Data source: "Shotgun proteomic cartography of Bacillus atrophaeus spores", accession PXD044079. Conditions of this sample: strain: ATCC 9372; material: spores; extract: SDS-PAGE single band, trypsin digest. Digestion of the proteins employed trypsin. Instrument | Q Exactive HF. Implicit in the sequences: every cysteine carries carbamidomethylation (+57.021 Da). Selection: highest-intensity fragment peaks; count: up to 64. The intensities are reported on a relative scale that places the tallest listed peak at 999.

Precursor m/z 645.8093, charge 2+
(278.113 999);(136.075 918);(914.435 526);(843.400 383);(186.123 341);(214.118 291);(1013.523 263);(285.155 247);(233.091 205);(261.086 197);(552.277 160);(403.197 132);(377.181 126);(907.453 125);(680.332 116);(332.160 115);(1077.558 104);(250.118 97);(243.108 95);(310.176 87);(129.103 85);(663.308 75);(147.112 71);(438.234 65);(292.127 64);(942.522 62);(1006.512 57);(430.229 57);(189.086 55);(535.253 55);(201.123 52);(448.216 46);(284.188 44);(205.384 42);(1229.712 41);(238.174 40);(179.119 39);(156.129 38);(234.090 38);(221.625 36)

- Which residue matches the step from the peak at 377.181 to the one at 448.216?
  Observed difference: 71.035. Matching residue: alanine (A). Residue mass: 71.037.

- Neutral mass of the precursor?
  Evaluating 2 × (m/z − 1.00728) gives 1289.604 Da.

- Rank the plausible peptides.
  1. YNVAYQNQYK: confident, 99%

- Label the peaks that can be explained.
  147.112 = y(1), 310.176 = y(2), 438.234 = y(3), 552.277 = y(4), 680.332 = y(5), 843.400 = y(6), 914.435 = y(7), 278.113 = b(2), 377.181 = b(3), 448.216 = b(4), 129.103 = y(1)-18, 535.253 = y(4)-17, 663.308 = y(5)-17, 332.160 = y(5)-17(2+), 261.086 = b(2)-17, 250.118 = a(2), 186.123 = int. NV-28, 214.118 = int. NV, 243.108 = int. QN, 285.155 = int. NVA, 292.127 = int. YQ, 136.075 = Y immonium